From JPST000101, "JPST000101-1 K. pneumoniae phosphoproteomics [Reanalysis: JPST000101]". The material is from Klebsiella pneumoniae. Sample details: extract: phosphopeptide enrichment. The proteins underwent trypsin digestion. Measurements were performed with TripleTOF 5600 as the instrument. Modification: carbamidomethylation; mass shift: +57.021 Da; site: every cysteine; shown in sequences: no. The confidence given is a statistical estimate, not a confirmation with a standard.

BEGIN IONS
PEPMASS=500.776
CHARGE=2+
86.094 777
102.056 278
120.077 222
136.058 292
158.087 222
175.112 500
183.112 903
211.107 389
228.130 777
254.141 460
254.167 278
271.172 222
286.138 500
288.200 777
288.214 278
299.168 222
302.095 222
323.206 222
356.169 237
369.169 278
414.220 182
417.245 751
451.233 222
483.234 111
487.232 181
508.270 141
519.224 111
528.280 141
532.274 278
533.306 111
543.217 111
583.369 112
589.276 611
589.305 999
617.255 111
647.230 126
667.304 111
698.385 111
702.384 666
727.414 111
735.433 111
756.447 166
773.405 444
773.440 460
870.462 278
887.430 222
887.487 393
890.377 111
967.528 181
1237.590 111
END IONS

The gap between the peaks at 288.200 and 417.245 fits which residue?
The residue matching the gap of 129.045 is glutamate (E), residue mass 129.043.

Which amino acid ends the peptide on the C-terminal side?
Arginine, i.e. R.

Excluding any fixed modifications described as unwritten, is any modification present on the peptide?
No, none to report.

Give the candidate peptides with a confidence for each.
1) LNALGDELR (prob. 0.99)

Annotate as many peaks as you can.
589.305 y_5, 86.094 imm L/I, 288.200 y_2, 417.245 y_3, 702.384 y_6, 286.138 int(LGD), 773.405 y_7, 211.107 b_2-NH3, 102.056 imm E, 532.274 y_4, 271.172 a_3, 299.168 b_3

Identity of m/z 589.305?
The signal at m/z 589.305 corresponds to y_5, namely the last 5 residues (GDELR), charge 1+.